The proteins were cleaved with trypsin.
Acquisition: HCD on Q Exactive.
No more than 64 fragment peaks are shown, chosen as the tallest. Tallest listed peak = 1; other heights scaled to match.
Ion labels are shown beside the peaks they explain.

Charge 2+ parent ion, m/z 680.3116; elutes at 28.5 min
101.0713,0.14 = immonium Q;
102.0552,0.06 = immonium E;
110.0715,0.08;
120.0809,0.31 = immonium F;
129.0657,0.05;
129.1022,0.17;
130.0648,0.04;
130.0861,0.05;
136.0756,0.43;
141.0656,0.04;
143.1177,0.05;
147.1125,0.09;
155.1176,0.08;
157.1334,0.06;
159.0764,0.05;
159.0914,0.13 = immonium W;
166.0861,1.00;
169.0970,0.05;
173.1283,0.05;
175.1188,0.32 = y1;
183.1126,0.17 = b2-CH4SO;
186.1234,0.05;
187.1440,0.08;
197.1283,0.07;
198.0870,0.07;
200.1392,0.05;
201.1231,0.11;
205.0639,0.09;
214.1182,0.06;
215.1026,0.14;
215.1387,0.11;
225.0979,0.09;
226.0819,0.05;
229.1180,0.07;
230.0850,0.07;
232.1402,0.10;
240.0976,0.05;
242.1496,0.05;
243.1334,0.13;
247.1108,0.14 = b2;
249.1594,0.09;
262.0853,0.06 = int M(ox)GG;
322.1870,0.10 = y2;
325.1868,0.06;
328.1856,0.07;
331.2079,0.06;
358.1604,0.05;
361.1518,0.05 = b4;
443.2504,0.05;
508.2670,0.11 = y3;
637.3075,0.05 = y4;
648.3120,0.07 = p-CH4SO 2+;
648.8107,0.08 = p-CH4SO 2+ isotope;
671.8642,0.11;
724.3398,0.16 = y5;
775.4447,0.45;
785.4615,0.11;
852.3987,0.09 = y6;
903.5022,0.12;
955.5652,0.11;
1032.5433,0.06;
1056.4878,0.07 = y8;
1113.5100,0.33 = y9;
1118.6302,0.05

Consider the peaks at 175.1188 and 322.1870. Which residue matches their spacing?
Gap of 147.0682 observed, consistent with residue mass 147.0684 for phenylalanine (F).

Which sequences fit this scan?
VM(ox)GGFQSEWFR
Certainty: 99%
Next best: none close

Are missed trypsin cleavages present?
None present.

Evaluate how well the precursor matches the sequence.
The deviation from the calculated m/z of 680.3112 is +0.7 ppm.

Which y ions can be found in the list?
y1, y2, y3, y4, y5, y6, y8 and y9.

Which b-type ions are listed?
b2 and b4.